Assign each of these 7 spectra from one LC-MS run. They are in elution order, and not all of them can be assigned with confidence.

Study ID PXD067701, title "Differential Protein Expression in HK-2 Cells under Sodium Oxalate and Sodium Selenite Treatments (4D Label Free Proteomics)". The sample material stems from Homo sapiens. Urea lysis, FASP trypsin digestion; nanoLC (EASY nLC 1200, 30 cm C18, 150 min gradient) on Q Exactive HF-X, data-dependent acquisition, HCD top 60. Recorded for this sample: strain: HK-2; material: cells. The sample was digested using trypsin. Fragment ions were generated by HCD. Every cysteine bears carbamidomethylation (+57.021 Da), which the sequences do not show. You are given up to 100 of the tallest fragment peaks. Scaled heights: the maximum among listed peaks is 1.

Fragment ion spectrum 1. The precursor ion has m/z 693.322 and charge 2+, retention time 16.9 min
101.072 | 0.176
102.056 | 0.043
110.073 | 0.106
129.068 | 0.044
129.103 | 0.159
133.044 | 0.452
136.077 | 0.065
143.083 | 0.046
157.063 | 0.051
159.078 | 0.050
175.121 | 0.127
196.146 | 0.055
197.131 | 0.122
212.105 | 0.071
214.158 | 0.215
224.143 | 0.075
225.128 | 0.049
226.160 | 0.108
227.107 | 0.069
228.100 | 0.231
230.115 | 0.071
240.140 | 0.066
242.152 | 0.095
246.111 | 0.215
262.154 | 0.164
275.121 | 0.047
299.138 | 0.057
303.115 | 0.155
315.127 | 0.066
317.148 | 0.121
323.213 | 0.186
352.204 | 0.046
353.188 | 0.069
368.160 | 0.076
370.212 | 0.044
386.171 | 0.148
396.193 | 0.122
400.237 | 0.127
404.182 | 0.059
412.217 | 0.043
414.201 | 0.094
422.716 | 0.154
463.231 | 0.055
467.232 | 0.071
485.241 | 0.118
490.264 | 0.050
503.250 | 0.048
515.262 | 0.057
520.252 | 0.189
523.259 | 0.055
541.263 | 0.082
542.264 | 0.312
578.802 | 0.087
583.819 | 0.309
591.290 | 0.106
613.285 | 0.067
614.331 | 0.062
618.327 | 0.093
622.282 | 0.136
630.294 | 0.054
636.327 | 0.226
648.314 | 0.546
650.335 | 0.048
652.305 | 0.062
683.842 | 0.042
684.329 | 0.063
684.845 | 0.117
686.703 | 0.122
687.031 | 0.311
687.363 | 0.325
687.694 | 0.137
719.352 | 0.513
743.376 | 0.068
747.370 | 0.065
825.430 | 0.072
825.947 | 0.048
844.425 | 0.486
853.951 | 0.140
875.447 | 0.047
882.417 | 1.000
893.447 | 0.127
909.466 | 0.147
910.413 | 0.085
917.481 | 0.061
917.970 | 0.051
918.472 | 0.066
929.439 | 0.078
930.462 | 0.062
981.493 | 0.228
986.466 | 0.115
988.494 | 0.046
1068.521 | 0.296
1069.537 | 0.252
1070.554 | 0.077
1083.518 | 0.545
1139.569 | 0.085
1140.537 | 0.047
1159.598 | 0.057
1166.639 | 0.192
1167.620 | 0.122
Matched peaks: 102.056: E immonium, 133.044: C(cam) immonium, 143.083: b_2, 175.121: y_1, 275.121: a_3, 303.115: b_3, 400.237: y_4, 515.262: y_5, 542.264: y_11++, 614.331: y_6, 622.282: y_12++, 743.376: y_7, 929.439: y_9, 986.466: y_10, 1083.518: y_11
Hits:
1. AACPGGEEVDGAPR (90%)
Backbone bonds with an ion: 9 of 13
Taxon: Homo sapiens
Residues the ladder does not order: G6-E7, G11-P13

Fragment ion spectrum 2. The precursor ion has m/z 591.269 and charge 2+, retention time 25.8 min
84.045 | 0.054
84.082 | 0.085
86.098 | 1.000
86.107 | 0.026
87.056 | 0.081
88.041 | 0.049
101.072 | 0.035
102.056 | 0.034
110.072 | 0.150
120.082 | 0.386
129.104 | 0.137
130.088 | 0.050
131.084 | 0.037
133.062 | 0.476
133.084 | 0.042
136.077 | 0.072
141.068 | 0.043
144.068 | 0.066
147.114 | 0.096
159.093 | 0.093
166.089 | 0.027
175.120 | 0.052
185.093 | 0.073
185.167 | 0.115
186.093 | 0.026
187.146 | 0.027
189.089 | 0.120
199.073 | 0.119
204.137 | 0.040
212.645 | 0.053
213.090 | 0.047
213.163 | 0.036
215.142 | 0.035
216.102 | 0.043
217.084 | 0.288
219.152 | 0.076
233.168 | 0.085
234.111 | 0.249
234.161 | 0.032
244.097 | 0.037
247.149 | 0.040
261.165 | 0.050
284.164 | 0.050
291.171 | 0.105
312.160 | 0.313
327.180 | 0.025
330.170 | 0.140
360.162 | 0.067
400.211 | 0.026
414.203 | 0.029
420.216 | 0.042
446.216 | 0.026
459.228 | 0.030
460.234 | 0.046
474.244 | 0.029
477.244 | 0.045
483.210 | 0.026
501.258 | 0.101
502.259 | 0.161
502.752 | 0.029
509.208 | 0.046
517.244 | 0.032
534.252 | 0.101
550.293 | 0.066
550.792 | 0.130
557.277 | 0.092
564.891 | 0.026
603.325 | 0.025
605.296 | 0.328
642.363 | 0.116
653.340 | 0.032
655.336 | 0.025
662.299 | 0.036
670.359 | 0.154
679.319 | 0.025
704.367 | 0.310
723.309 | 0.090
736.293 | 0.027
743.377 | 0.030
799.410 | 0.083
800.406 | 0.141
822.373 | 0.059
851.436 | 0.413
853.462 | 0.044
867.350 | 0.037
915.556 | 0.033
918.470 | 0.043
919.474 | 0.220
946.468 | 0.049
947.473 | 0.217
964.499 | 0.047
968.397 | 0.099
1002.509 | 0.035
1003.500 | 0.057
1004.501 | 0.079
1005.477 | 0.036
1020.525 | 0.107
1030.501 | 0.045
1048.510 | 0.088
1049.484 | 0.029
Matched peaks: 84.082: K-NH3 immonium, 88.041: a_1, 120.082: F immonium, 129.104: y_1-H2O, 130.088: y_1-NH3, 147.114: y_1, 185.093: a_2, 213.090: b_2, 360.162: b_3, 459.228: b_4, 509.208: y_4, 723.309: y_6, 822.373: y_7, 1049.484: y_9-NH3
Hits:
1. DPFVVDCSDK (55%)
2. something unlisted (45%)

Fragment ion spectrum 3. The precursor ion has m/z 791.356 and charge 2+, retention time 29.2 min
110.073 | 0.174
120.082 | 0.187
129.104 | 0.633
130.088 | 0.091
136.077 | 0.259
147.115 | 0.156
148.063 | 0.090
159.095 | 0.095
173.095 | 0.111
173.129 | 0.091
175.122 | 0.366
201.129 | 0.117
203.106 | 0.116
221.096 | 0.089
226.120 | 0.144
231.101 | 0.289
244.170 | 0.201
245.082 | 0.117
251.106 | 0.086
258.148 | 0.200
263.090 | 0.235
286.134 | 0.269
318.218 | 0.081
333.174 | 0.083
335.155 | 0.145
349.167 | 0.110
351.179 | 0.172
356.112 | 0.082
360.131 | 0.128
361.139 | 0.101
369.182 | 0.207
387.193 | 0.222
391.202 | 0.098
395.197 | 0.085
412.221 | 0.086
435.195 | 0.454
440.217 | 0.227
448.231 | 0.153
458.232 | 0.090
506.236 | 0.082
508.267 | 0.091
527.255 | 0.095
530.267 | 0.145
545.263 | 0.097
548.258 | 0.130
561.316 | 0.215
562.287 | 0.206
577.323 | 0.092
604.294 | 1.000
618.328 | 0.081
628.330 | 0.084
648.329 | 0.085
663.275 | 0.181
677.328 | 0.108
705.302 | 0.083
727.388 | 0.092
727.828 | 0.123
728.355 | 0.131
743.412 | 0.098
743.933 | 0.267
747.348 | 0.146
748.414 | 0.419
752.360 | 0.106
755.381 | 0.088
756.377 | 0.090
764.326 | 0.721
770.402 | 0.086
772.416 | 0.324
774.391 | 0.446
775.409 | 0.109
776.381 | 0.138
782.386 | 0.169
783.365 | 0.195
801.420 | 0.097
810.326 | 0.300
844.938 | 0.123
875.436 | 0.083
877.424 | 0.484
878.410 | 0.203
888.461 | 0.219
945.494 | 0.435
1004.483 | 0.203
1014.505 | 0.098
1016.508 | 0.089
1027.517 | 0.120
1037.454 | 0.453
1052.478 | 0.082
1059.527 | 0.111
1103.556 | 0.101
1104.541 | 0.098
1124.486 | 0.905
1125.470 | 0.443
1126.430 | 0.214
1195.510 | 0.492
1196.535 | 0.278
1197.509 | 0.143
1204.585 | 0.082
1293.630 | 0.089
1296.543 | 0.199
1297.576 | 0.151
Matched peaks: 175.122: y_1, 258.148: a_3, 335.155: y_2, 369.182: b_4-H2O, 387.193: b_4, 440.217: b_5-H2O, 458.232: b_5, 527.255: b_6-H2O, 545.263: b_6, 604.294: y_5, 705.302: b_7, 764.326: y_6, 877.424: y_7, 1037.454: y_8, 1124.486: y_9, 1195.510: y_10, 1296.543: y_11
Hits:
1. DGLTASCLCPATCR (99%)
Backbone bonds with an ion: 9 of 13
Taxon: Homo sapiens
Residues the ladder does not order: D1-L3, P10-T12

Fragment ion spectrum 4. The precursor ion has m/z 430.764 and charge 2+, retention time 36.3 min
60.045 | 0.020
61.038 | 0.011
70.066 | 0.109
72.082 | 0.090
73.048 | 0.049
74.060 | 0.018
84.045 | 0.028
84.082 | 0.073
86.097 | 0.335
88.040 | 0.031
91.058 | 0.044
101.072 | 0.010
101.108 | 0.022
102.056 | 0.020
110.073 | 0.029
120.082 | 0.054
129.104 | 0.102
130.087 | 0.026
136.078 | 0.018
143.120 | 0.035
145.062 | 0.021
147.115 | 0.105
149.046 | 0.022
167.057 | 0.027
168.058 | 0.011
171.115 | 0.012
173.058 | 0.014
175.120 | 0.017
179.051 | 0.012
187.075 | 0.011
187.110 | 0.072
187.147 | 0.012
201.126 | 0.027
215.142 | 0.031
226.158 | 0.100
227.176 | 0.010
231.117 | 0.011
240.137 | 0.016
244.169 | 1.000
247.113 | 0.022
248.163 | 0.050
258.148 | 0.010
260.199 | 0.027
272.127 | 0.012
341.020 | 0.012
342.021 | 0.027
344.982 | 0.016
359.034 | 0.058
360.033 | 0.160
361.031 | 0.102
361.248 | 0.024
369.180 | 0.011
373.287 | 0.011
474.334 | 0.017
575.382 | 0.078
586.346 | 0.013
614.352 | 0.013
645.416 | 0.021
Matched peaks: 74.060: T immonium, 84.082: K-NH3 immonium, 86.097: L/I immonium, 88.040: a_1, 101.108: K immonium, 129.104: y_1-H2O, 130.087: y_1-NH3, 145.062: a_2, 147.115: y_1, 173.058: b_2, 248.163: y_2, 258.148: a_3, 361.248: y_3, 369.180: b_4-H2O, 474.334: y_4, 575.382: y_5
Hits:
1. DGITLITK (95%)
Backbone bonds with an ion: 6 of 7
Taxon: Homo sapiens
Residues the ladder does not order: D1-G2

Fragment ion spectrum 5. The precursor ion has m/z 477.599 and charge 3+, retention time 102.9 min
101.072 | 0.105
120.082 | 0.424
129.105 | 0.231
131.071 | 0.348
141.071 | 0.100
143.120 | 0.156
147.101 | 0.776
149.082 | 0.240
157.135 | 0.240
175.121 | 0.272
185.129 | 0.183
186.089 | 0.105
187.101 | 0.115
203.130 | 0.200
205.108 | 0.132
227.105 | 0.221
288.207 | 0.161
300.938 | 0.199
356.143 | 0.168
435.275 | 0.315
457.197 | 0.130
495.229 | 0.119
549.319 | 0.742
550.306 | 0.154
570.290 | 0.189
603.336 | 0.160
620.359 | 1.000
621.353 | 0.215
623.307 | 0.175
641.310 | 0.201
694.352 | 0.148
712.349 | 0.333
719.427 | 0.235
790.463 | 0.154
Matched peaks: 120.082: F immonium, 157.135: internal-LA-CO, 175.121: y_1, 185.129: internal-LA, 186.089: internal-AN, 227.105: internal-PE, 288.207: y_2, 435.275: y_3, 457.197: b_4, 549.319: y_4, 570.290: b_5, 603.336: y_5-NH3, 620.359: y_5, 623.307: b_6-H2O, 694.352: b_7-H2O, 712.349: b_7, 719.427: y_6, 790.463: y_7
Hits:
1. TPEELAAVANFIR (99%)
Backbone bonds with an ion: 9 of 12
Taxon: Homo sapiens
Residues the ladder does not order: T1-E4

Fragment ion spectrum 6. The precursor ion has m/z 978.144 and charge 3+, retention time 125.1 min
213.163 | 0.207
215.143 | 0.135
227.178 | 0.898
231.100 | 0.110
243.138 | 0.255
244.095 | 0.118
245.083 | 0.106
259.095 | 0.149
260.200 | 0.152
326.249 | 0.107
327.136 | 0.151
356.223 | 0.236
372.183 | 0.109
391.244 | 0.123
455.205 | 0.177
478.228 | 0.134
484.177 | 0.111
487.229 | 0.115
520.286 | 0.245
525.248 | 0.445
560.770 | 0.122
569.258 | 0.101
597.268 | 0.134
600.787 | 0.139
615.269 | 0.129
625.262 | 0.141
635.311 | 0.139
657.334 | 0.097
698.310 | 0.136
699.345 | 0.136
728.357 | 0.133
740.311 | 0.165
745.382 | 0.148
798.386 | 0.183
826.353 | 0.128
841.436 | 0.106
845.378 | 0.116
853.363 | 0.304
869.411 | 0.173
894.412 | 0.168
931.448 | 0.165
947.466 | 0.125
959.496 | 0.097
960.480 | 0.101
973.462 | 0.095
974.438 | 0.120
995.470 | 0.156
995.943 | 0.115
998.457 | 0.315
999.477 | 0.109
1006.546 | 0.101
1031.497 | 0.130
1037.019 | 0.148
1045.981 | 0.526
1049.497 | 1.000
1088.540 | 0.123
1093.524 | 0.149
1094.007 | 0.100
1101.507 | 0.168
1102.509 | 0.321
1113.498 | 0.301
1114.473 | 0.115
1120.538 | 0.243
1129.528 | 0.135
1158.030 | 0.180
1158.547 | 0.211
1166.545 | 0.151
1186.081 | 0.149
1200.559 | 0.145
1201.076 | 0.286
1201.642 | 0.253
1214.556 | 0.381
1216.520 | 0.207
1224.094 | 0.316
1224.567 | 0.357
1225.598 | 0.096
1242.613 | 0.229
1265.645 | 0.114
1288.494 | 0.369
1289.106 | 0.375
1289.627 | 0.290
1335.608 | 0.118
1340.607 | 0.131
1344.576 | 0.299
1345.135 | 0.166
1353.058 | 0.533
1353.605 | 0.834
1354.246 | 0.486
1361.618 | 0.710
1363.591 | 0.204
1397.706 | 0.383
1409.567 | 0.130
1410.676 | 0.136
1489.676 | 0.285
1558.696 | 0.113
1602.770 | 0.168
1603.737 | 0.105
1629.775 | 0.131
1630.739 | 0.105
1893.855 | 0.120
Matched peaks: none
Hits: no peptide assigned

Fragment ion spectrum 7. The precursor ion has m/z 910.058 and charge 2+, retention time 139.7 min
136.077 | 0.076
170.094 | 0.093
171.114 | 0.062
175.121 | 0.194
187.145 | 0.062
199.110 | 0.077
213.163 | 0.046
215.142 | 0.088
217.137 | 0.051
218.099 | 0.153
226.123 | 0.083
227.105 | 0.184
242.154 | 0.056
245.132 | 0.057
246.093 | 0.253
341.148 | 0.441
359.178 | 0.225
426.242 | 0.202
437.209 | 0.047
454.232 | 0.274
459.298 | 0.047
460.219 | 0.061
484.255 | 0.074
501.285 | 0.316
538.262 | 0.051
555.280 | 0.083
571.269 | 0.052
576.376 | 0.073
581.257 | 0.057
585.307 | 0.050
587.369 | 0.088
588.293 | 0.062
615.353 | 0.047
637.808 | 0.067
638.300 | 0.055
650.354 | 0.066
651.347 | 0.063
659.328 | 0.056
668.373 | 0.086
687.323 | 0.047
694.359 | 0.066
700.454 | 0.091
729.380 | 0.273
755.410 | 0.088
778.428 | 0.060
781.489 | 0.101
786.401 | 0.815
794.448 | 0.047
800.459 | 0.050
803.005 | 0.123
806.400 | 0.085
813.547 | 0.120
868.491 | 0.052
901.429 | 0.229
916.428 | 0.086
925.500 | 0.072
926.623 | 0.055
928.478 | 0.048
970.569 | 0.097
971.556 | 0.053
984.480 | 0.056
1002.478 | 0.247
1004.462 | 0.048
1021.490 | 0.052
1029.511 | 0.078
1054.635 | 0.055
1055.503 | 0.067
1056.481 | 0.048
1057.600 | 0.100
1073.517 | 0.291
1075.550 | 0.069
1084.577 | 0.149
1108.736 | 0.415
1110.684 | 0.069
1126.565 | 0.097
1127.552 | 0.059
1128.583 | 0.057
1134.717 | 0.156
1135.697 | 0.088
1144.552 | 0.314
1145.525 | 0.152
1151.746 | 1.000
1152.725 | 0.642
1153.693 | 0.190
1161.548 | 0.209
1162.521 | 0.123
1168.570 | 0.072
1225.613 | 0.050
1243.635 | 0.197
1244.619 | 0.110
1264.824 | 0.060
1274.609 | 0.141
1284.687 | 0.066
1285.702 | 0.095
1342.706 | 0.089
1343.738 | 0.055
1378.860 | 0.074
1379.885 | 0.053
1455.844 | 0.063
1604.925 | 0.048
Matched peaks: 175.121: y_1, 187.145: a_2, 215.142: b_2, 459.298: y_3, 538.262: b_5-NH3, 555.280: b_5, 576.376: y_9++, 587.369: y_4, 650.354: b_6-H2O, 651.347: b_6-NH3, 668.373: b_6, 700.454: y_5, 813.547: y_6, 926.623: y_7, 1134.717: y_9-NH3, 1151.746: y_9, 1264.824: y_10, 1343.738: b_12-NH3, 1378.860: y_11, 1455.844: b_13-H2O, 1604.925: y_13
Hits:
1. ITPENLPQILLQLK(+43.01)R (85%)
2. something unlisted (15%)
Backbone bonds with an ion: 10 of 14
Taxon: Homo sapiens
Residues the ladder does not order: I1-T2, P3-E4, P7-Q8, L13-K14